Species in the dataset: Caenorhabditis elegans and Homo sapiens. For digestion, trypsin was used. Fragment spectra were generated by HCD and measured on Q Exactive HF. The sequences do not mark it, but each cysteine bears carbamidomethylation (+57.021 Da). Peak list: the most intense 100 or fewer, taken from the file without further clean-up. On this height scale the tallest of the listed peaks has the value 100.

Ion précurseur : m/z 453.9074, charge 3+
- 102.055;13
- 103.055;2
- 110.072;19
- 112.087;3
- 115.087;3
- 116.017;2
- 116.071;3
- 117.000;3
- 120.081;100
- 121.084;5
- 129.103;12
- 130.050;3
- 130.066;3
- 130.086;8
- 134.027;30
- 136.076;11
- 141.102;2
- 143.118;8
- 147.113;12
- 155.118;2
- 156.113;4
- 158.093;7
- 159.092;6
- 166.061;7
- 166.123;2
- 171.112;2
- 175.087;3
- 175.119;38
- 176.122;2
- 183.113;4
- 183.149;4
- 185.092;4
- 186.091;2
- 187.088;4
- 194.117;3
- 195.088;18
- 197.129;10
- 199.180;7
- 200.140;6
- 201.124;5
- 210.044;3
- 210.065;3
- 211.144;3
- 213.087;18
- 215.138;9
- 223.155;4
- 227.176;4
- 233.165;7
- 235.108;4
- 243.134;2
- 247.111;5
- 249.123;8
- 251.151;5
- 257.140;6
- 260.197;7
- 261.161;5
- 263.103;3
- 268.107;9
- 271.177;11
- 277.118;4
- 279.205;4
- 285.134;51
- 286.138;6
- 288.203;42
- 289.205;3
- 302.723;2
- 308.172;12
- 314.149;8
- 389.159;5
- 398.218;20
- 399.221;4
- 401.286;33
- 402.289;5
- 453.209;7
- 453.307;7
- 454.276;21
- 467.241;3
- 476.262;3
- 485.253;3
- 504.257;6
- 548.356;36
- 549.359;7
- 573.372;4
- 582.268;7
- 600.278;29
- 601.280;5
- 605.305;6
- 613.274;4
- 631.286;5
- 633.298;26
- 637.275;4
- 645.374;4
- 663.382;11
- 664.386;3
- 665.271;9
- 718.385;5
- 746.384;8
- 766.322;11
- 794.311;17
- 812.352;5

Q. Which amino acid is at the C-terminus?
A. Arginine, R.

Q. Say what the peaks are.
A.
  175.119 y(1) +R
  288.203 y(2) +L
  401.286 y(3) +L
  548.356 y(4) +F
  663.382 y(5) +D
  285.134 b(2) +FH
  398.218 b(3) +L
  485.253 b(4) +S
  600.278 b(5) +D
  812.352 b(7) +PD
  158.093 y(1)-NH3
  271.177 y(2)-NH3
  645.374 y(5)-H2O
  467.241 b(4)-H2O
  582.268 b(5)-H2O
  257.140 a(2)
  183.113 internal LS-H2O
  185.092 internal DP-CO
  199.180 internal LL-CO
  201.124 internal LS
  213.087 internal DP
  223.155 internal HL-CO
  227.176 internal LL
  233.165 internal FL-CO
  235.108 internal DF-CO
  251.151 internal HL
  261.161 internal FL
  263.103 internal DF
  453.209 internal HLSD
  110.072 imm H
  112.087 imm R-NH3
  120.081 imm F
  121.084 imm F M+1
  176.122 y(1) M+1
  286.138 b(2) M+1
  289.205 y(2) M+1
  399.221 b(3) M+1
  402.289 y(3) M+1
  549.359 y(4) M+1
  601.280 b(5) M+1
  664.386 y(5) M+1

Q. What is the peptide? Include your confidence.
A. FHLSDPDFLLR
Reliability: 0.99
Lower-ranked matches: none

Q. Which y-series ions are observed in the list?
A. y1, y2, y3, y4 and y5.